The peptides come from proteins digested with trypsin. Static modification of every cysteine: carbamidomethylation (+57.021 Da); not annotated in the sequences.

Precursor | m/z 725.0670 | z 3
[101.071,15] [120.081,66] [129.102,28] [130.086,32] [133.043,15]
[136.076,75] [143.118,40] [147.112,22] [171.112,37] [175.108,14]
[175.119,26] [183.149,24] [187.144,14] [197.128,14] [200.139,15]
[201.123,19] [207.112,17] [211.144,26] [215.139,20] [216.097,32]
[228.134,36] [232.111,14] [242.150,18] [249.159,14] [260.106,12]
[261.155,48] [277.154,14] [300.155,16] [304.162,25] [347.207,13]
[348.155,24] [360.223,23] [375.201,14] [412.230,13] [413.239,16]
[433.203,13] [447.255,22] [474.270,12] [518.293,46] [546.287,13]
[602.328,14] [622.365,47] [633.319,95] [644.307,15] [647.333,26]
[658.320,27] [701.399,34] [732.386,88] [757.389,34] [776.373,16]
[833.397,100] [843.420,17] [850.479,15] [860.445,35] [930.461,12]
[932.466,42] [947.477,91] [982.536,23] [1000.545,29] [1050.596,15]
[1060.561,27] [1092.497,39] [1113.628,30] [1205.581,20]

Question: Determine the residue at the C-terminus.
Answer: Lysine, written K.

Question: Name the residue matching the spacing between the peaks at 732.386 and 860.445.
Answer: The observed gap, 128.059, agrees with the residue mass of glutamine (Q), 128.059.

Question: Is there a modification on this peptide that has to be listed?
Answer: No, there is none to report.

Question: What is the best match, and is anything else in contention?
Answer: GIGFVQVPTTLLSQVDASVGGK (confidence 99%)

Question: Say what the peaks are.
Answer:
m/z 101.071: immonium Q
m/z 120.081: immonium F
m/z 129.102: y(1)-H2O
m/z 130.086: y(1)-NH3
m/z 143.118: a(2)
m/z 147.112: y(1)
m/z 171.112: b(2)
m/z 187.144: internal TL-CO
m/z 197.128: internal VP
m/z 200.139: a(3)
m/z 201.123: internal LS
m/z 215.139: internal TL
m/z 216.097: internal SQ
m/z 228.134: b(3)
m/z 261.155: y(3)
m/z 300.155: internal PTT
m/z 347.207: a(4)
m/z 360.223: y(4)
m/z 375.201: b(4)
m/z 413.239: internal PTTL
m/z 447.255: y(5)
m/z 474.270: b(5)
m/z 518.293: y(6)
m/z 602.328: b(6)
m/z 633.319: y(7)
m/z 701.399: b(7)
m/z 732.386: y(8)
m/z 843.420: y(9)-NH3
m/z 860.445: y(9)
m/z 947.477: y(10)
m/z 982.536: b(10)-H2O
m/z 1000.545: b(10)
m/z 1060.561: y(11)
m/z 1113.628: b(11)

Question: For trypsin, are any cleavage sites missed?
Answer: No site was missed.

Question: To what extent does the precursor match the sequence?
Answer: m/z (calc) = 725.0670; error = +0.1 ppm.

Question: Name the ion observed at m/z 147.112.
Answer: m/z 147.112 represents y(1), namely the last residue (K), charge 1+.

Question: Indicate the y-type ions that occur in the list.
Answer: y1, y3, y4, y5, y6, y7, y8, y9, y10 and y11.